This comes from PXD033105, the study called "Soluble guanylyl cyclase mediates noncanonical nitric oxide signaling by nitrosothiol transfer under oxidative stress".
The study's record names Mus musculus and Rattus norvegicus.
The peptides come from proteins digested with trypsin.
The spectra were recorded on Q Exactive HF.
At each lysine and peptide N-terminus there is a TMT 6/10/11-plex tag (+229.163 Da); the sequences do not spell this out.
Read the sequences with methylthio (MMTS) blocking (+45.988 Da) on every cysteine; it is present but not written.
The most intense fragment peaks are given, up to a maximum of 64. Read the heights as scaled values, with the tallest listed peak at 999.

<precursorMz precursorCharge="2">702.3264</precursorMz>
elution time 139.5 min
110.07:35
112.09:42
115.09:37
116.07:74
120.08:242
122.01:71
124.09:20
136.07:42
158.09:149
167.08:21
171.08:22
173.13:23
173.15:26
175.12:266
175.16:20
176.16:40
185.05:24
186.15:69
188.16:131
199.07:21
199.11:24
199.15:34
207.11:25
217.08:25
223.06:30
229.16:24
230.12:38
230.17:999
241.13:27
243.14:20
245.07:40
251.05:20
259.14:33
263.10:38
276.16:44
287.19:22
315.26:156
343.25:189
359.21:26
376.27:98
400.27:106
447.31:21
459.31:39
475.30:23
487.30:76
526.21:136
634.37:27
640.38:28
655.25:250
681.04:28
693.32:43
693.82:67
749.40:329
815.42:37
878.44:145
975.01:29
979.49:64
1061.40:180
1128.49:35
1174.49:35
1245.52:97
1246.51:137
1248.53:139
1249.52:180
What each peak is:
m/z 175.12: y1 +R
m/z 276.16: y2 +T
m/z 526.21: y4 +TC
m/z 655.25: y5 +E
m/z 1061.40: y9
m/z 343.25: b1 +I
m/z 400.27: b2 +G
m/z 487.30: b3 +S
m/z 634.37: b4 +F
m/z 749.40: b5 +D
m/z 878.44: b6 +E
m/z 979.49: b7 +T
m/z 1128.49: b8 +C
m/z 158.09: y1-17
m/z 259.14: y2-17
m/z 315.26: a1
m/z 459.31: a3
m/z 693.32: p-18(2+)
m/z 217.08: internal DE-28
m/z 223.06: internal TC-28
m/z 245.07: internal DE
m/z 251.05: internal TC
m/z 263.10: internal FD
m/z 112.09: immonium R-17
m/z 120.08: immonium F
m/z 230.17: cleaved tag
m/z 693.82: p-18(2+) M+1
What it could be:
- IGSFDETCTR [0.99]
Chemical formula: C55[13C]4H95N14[15N]O20S2
Monoisotopic mass: 1402.6424 Da
Mass error: -2.9 ppm
Share of listed intensity explained: 68%
Bond coverage: 9 of 9
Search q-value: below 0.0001
Precursor neutral mass: 1402.638 Da
Order not shown by the fragments: none